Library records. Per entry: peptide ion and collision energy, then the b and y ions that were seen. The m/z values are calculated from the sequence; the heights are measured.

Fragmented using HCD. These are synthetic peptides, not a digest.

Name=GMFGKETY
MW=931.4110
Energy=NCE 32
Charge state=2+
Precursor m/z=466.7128
m/z (Th)  int  Annotation
182.081  609  y1
189.069  370  b2
283.129  130  y2
372.682  200  y6²⁺
412.171  60  y3
438.202  20  y7²⁺
540.266  260  y4
597.288  999  y5
650.297  90  b6
744.356  759  y6
751.344  90  b7

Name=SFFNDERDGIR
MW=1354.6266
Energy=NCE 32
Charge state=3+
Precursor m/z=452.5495
m/z (Th)  int  Annotation
175.119  80  y1
235.108  60  b2
308.680  50  y5²⁺
345.224  140  y3
373.201  310  y6²⁺
430.715  40  y7²⁺
460.251  20  y4
487.736  190  y8²⁺
561.270  999  y9²⁺
634.805  70  y10²⁺

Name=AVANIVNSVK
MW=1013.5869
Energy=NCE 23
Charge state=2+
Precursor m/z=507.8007
m/z (Th)  int  Annotation
147.113  40  y1
171.113  519  b2
242.150  120  b3
333.213  30  y3
356.193  70  b4
387.229  20  y7²⁺
422.748  130  y8²⁺
447.256  130  y4
469.277  100  b5
472.282  60  y9²⁺
546.325  430  y5
568.345  10  b6
659.409  170  y6
773.452  310  y7
844.489  999  y8

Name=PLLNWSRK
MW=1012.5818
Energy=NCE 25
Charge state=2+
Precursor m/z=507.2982
m/z (Th)  int  Annotation
211.144  749  b2
324.228  250  b3
402.230  500  y6²⁺
458.772  250  y7²⁺
576.325  250  y4
690.368  749  y5
803.452  999  y6

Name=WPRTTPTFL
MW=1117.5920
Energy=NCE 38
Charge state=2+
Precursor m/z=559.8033
m/z (Th)  int  Annotation
132.102  482  y1
279.170  635  y2
284.139  35  b2
321.672  35  b5²⁺
370.198  47  b6²⁺
420.722  24  b7²⁺
440.240  118  b3
477.271  59  y4
541.288  59  b4
642.336  529  b5
739.389  35  b6
835.467  47  y7
840.436  999  b7
932.520  353  y8
987.505  223  b8

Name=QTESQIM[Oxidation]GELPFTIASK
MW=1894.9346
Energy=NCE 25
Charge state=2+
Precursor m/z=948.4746
m/z (Th)  int  Annotation
147.113  70  y1
230.114  110  b2
234.145  190  y2
305.182  440  y3
359.156  90  b3
418.266  130  y4
446.188  90  b4
519.314  130  y5
574.247  120  b5
661.855  70  y12²⁺
666.382  20  y6
687.331  130  b6
725.884  20  y13²⁺
763.435  999  y7
769.400  30  y14²⁺
833.921  70  y15²⁺
834.366  110  b7
876.519  330  y8
1005.562  90  y9
1020.430  140  b9
1062.583  679  y10
1133.514  230  b10
1209.618  799  y11
1322.702  400  y12
1450.761  100  y13
1478.683  30  b13
1537.793  190  y14
1591.767  60  b14
1666.836  30  y15

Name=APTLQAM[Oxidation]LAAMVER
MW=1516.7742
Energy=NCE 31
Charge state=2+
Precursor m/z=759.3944
m/z (Th)  int  Annotation
169.097  290  b2
175.119  350  y1
270.145  619  b3
304.162  150  y2
383.229  290  b4
403.230  140  y3
511.287  370  b5
534.270  200  y4
568.284  90  y10²⁺
582.325  180  b6
605.308  400  y5
624.826  200  y11²⁺
676.345  490  y6
723.876  500  y13²⁺
729.360  90  b7
789.429  410  y7
842.444  100  b8
913.481  90  b9
936.464  490  y8
984.518  50  b10
1007.501  999  y9
1135.560  789  y10
1248.644  240  y11
1349.692  290  y12

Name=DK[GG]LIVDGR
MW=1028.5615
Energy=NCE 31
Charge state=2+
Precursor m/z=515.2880
m/z (Th)  int  Annotation
175.119  70  y1
232.140  370  y2
347.167  160  y3
358.172  130  b2
446.236  380  y4
457.775  70  y7²⁺
471.256  190  b3
559.320  659  y5
584.340  50  b4
672.404  999  y6

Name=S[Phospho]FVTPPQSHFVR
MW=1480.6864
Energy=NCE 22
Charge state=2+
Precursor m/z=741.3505
m/z (Th)  int  Annotation
175.119  40  y1
274.187  10  y2
315.074  30  b2
414.142  190  b3
421.256  20  y3
435.733  20  y7²⁺
484.259  999  y8²⁺
515.190  250  b4
534.783  500  y9²⁺
558.315  20  y4
584.317  80  y10²⁺
645.347  30  y5
657.851  100  y11²⁺
870.458  70  y7
967.511  839  y8
1068.558  310  y9
1307.582  20  b11

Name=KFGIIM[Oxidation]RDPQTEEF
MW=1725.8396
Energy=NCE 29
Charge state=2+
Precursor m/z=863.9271
m/z (Th)  int  Annotation
166.086  129  y1
276.171  193  b2
295.129  97  y2
333.192  32  b3
446.276  161  b4
525.219  64  y4
559.360  97  b5
601.821  258  b10²⁺
652.345  258  b11²⁺
706.396  32  b6
716.866  580  b12²⁺
750.330  580  y6
781.388  999  b13²⁺
799.880  97  y13²⁺
862.497  64  b7
977.524  677  b8
1021.458  97  y8
1074.576  32  b9
1168.494  129  y9
1202.635  97  b10
1281.578  129  y10
1451.683  97  y12

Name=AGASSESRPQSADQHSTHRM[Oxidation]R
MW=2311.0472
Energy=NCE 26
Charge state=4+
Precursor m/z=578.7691
m/z (Th)  int  Annotation
129.066  110  b2
200.103  90  b3
287.135  40  b4
534.759  50  y8²⁺
565.265  10  b12²⁺
574.945  30  y14³⁺
592.273  10  y9²⁺
603.956  160  y15³⁺
646.970  210  y16³⁺
675.980  729  y17³⁺
704.991  999  y18³⁺
728.670  410  y19³⁺
747.677  410  y20³⁺
783.863  30  y13²⁺

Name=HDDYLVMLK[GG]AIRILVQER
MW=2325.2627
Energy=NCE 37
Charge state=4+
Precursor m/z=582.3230
m/z (Th)  int  Annotation
175.119  110  y1
253.093  70  b2
368.120  140  b3
432.220  40  y3
513.825  60  y8²⁺
531.183  529  b4
531.289  70  y4
549.343  260  y9²⁺
644.267  529  b5
644.373  40  y5
670.412  569  y10²⁺
726.954  669  y11²⁺
743.336  300  b6
757.457  60  y6
792.474  999  y12²⁺
842.009  260  y13²⁺
874.376  80  b7